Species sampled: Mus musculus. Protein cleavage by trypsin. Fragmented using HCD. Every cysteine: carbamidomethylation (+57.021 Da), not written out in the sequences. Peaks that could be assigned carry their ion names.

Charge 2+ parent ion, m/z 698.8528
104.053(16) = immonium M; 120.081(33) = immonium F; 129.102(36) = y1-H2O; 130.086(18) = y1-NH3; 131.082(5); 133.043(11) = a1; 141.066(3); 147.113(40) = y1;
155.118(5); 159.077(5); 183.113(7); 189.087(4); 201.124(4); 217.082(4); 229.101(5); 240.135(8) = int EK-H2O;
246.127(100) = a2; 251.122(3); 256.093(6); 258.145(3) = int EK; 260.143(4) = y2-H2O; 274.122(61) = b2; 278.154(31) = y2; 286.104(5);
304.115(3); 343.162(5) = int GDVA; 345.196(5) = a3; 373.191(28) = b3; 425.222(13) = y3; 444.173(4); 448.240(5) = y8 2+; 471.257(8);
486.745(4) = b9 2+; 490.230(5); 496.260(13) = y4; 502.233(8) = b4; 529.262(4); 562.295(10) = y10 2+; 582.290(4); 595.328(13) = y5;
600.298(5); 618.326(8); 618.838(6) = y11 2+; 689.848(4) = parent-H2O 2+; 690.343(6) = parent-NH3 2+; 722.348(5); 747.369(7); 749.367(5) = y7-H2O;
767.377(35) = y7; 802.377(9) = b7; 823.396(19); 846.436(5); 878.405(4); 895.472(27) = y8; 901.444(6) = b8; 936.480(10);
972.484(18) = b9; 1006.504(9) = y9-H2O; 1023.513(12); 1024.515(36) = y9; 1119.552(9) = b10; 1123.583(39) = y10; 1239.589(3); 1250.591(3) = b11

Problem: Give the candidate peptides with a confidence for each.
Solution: CLVEKGDVAFMK, probability 0.99

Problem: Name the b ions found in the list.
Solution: b2, b3, b4, b7, b8, b9, b10 and b11.

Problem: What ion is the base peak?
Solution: Peak at m/z 246.127, assigned a2: the first 2 residues (CL), charge 1+, minus CO.